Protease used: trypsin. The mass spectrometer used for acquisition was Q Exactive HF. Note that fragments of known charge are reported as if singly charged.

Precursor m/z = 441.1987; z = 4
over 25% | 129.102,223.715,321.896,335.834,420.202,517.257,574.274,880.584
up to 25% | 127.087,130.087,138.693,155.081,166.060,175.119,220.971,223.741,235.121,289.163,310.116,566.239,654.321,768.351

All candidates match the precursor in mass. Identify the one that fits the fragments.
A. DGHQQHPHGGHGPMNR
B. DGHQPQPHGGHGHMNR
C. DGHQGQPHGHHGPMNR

Answer: A, DGHQQHPHGGHGPMNR. Ion matches (b and y): 8 for A, 4 for B and 6 for C.

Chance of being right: 99%
Assignments:
175.119 → y1+
289.163 → y2+
310.116 → b3+
420.202 → y3+
517.257 → y4+
566.239 → b5+
574.274 → y5+
768.351 → y7+